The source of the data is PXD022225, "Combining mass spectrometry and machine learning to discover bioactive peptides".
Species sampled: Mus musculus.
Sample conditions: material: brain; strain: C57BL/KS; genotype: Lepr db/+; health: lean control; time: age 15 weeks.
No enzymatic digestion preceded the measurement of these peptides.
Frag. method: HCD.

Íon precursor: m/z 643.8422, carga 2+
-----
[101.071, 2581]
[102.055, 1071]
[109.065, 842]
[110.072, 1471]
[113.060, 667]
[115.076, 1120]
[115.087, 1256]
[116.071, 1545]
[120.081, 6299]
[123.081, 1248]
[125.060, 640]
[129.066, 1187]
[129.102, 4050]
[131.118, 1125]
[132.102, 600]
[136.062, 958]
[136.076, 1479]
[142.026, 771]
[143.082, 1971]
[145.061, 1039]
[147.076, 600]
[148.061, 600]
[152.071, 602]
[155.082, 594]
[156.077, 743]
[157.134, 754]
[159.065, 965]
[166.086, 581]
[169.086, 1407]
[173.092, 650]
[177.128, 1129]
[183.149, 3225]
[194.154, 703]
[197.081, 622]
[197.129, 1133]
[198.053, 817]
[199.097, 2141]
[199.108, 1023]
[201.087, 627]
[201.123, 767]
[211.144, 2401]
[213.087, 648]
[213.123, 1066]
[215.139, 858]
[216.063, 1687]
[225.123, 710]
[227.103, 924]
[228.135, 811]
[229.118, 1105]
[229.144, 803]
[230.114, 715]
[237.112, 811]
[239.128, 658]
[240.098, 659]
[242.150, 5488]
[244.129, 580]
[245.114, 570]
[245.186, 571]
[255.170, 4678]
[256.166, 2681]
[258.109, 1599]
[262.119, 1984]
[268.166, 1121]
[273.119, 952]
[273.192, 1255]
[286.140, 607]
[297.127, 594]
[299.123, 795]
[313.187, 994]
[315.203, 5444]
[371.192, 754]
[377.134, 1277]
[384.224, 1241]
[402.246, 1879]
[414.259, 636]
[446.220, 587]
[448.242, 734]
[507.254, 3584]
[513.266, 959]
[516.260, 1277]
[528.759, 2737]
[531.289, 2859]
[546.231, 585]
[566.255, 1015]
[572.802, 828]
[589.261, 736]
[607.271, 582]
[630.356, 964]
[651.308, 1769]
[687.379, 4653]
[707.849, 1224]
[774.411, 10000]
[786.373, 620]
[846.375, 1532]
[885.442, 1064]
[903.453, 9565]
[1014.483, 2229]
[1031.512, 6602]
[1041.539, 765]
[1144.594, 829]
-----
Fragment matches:
- 402.246: y(3)
- 531.289: y(4)
- 630.356: y(5)
- 687.379: y(6)
- 774.411: y(7)
- 903.453: y(8)
- 1031.512: y(9)
- 516.260: y(9)^2+
- 1144.594: y(10)
- 572.802: y(10)^2+
- 143.082: b(2)
- 256.166: b(3)
- 384.224: b(4)
- 513.266: b(5)
- 1041.539: b(10)
- 228.135: y(2)-18
- 229.118: y(2)-17
- 1014.483: y(9)-17
- 507.254: y(9)-18^2+
- 115.087: a(2)
- 244.129: internal SGV
- 286.140: internal GVE
- 313.187: internal AIQ
- 371.192: internal IQE
- 101.071: immonium Q
- 102.055: immonium E
Peptide candidates:
1) AAIQESGVERQV - 0.99
PTMs: none
Calculated monoisotopic mass: 1285.6626 Da
Explained intensity: 39%
Backbone bonds with an ion: 9 of 11
Neutral mass: 1285.670 Da